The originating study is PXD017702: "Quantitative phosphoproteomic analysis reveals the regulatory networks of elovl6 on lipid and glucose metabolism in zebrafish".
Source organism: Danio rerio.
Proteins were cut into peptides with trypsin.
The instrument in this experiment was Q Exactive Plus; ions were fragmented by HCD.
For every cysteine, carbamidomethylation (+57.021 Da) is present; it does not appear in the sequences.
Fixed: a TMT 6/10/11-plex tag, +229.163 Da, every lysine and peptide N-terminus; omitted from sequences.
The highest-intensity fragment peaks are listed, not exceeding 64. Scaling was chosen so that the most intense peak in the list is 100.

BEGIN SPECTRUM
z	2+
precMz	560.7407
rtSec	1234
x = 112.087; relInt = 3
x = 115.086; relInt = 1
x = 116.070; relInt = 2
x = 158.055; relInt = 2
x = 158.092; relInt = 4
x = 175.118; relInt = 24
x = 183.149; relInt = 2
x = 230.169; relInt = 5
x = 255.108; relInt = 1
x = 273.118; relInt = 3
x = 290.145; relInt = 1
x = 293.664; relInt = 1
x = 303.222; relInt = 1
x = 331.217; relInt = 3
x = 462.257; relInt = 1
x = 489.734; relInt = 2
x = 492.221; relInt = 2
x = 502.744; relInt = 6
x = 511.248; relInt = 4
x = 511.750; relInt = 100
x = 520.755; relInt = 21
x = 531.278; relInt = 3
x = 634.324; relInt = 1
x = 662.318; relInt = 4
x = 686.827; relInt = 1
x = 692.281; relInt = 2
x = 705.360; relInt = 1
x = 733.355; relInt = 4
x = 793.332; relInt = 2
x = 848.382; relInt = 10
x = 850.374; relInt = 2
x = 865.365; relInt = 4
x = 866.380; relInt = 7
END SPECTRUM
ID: TMS[Phospho]MADR
Probability: 0.99
Formula: C38[13C]4H75N11[15N]O17PS2 | Calculated monoisotopic mass: 1119.4657 Da | Precursor mass error: +1.0 ppm | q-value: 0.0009 | Protein: BAG family molecular chaperone regulator 2 (bag2, A0A8M1PFF3) | Protein positions: 21-27 | Organism: Danio rerio | Precursor neutral mass: 1119.467 Da | Residues the ladder does not order: M4-A5
Assigned peaks: 112.087 (immonium R-17) | 158.092 (y1-17) | 175.118 (y1) | 230.169 (whole tag) | 273.118 (y2-17) | 290.145 (y2) | 303.222 (a1) | 331.217 (b1) | 462.257 (b2) | 492.221 (y4) | 511.750 (p-98^2) | 531.278 (b3-98) | 662.318 (b4-98) | 692.281 (y6-98) | 733.355 (b5-98) | 848.382 (b6-98)